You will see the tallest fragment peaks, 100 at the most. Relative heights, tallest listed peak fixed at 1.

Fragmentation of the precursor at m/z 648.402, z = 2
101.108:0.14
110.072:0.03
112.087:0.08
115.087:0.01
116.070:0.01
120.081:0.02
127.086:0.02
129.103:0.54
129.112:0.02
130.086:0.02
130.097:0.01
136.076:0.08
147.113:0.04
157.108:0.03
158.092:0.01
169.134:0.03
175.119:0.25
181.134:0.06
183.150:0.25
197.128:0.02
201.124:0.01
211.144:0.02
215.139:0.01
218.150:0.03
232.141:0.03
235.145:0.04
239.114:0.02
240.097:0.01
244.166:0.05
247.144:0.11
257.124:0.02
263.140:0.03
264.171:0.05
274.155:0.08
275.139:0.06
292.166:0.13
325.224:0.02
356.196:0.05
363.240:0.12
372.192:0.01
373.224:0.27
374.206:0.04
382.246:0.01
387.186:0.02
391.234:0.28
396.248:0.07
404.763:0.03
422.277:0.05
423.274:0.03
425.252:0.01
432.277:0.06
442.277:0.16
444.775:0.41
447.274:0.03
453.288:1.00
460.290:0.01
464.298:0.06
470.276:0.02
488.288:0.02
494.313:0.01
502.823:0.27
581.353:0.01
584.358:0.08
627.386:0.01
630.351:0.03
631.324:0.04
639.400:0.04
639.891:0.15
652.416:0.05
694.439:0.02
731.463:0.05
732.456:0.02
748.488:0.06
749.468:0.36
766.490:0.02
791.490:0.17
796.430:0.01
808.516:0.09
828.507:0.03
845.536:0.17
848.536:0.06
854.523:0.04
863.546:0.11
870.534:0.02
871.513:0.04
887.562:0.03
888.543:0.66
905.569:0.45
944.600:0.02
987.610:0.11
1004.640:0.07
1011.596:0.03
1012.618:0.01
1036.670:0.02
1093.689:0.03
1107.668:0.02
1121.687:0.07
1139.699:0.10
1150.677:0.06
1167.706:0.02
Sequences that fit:
- KYVPPLRPIGR (70%)
- KYVPPIRPIGR (25%)
The sequence fits with Ile and with Leu.
Observed mass: 1294.789 Da
Labelled peaks (best match):
101.108	a(1)
112.087	Imm-R-17
136.076	Imm-Y
157.108	y(1)-18
158.092	y(1)-17
169.134	internal VP-28
175.119	y(1)
183.150	internal PL-28
197.128	internal VP
211.144	internal PL
232.141	y(2)
235.145	internal YV-28
263.140	internal YV
264.171	a(2)
274.155	b(2)-18
275.139	b(2)-17
292.166	b(2)
363.240	a(3)
373.224	b(3)-18
374.206	b(3)-17
391.234	b(3)
396.248	y(7)-17^2+
404.763	y(7)^2+
425.252	y(4)-17
442.277	y(4)
444.775	y(8)-17^2+
453.288	y(8)^2+
460.290	a(4)
464.298	internal PPLR
470.276	b(4)-18
488.288	b(4)
494.313	y(9)-17^2+
502.823	y(9)^2+
581.353	y(5)-17
584.358	y(10)^2+
639.400	precursor-18^2+
639.891	precursor-17^2+
694.439	y(6)-17
791.490	y(7)-17
808.516	y(7)
854.523	b(7)
888.543	y(8)-17
905.569	y(8)
987.610	y(9)-17
1004.640	y(9)
1093.689	a(10)
1121.687	b(10)
1150.677	y(10)-17
1167.706	y(10)

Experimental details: The sample under study is from Arabidopsis thaliana. Conditions of this sample: treatment: bait: anti-FLAG immunoprecipitation; extract: anti-FLAG immunoprecipitate. The sample was digested using trypsin. The instrument in this experiment was Q Exactive; ions were fragmented by HCD.